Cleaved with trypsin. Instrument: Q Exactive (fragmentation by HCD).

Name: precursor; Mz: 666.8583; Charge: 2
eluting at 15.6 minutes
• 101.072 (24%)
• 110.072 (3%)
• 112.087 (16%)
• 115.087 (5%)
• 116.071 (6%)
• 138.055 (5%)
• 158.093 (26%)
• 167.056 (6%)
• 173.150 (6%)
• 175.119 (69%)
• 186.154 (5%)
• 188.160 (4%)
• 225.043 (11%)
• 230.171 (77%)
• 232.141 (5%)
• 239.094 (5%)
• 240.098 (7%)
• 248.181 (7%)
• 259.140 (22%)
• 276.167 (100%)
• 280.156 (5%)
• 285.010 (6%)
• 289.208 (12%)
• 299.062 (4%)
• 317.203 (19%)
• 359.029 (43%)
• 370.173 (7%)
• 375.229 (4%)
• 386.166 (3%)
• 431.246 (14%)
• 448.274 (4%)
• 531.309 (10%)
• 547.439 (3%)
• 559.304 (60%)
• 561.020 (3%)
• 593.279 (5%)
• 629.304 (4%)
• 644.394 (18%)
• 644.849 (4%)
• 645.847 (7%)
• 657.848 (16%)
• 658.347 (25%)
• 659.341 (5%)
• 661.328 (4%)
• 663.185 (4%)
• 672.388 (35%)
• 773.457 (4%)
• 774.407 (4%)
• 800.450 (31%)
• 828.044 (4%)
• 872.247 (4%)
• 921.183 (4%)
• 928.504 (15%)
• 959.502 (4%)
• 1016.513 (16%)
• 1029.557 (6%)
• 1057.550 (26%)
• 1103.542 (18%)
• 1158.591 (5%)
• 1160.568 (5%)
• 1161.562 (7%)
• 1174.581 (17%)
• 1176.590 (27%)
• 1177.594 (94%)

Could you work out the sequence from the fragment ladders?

The precursor sits at m/z 666.8583 with charge 2+, so the neutral mass is 1331.702 Da.

y series, C-terminal end first, starting from the mass of water plus a proton (19.018):
y1 175.119: +156.101 = R
y2 276.167: +101.048 = T
y? 661.328: +385.161 = an unread stretch
y? 774.407: +113.079 = L/I
y? 1016.513: +242.106 = a gap, perhaps N + Q
Gap between the last y ion and the whole peptide (MH+): 316.20 = S with the terminal +229.16

b ladder from the N-terminus, baseline proton = 1.007:
b1 317.203: +316.196 = S with the terminal +229.16
b? 431.246: +114.043 = a gap consistent with N, or G + G
b? 559.304: +128.058 = Q
b? 672.388: +113.084 = L/I
b? 800.450: +128.062 = Q
b? 928.504: +128.054 = Q
b? 1057.550: +129.046 = E
b? 1158.591: +101.041 = T
Gap between the last b ion and the whole peptide (MH+, less water): 156.11 = R

That gives (+229.16)-S[114.043]QLQQETR; these steps do not settle the rest. Read L as L or I.

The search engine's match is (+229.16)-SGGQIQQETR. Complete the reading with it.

GG accounts for the 114.043 gap (calc. 114.043).
The peptide's calculated mass is 1331.700 Da.

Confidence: secure
Assignments: y1 175.119, y2 276.167, y5 661.328, y6 774.407, y9 1016.513, b1 317.203, b3 431.246, b4 559.304, b5 672.388, b6 800.450, b7 928.504, b8 1057.550, b9 1158.591, y1-NH3 158.093, y2-NH3 259.140, a1 289.208, a4 531.309, a5 644.394, a8 1029.557, prec-H2O²⁺ 657.848, prec-NH3²⁺ 658.347, int(QQE) 386.166, immonium Q 101.072, immonium R-NH3 112.087, whole tag 230.171